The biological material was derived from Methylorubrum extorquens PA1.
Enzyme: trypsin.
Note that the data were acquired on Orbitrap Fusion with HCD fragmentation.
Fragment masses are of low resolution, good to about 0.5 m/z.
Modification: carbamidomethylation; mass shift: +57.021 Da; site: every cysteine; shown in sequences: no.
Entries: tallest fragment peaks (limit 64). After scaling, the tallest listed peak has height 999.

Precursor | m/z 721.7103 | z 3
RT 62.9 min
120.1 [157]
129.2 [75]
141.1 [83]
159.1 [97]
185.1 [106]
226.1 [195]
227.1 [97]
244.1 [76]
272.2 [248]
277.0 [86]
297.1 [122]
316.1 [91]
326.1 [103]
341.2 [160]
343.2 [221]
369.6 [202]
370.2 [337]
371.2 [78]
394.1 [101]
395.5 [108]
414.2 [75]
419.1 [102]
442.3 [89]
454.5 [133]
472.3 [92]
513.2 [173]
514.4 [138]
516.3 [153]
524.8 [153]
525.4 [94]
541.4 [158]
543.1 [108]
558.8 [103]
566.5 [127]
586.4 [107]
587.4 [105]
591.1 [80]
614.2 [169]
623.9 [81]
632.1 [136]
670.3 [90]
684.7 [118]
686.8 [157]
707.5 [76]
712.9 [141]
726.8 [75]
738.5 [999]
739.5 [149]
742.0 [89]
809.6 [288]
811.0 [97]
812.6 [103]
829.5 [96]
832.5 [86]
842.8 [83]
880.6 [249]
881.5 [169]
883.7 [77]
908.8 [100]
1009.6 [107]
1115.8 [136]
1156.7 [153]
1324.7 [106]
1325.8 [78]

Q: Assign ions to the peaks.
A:
442.3  y4
513.2  y5 +A
738.5  y7 +PQ
809.6  y8 +A
880.6  y9 +A
1009.6  y10 +E
1156.7  y11 +F
1324.7  y13 +PA
726.8  y14++ +Q
811.0  y16++ +AP
159.1  b2 +SA
472.3  b5 +IAE
543.1  b6 +A
141.1  b2-H2O
244.1  a3
272.2  y2 or b3
343.2  y3 or b4
614.2  b7 or y12++
120.1  F immonium
739.5  y7 13C
881.5  y9 13C
1325.8  y13 13C

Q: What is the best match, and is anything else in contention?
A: SAIAEAAPQPAFEAAPQAVAPR 0.99

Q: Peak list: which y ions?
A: y4, y5, y7, y8, y9, y10, y11, y13, y14 and y16.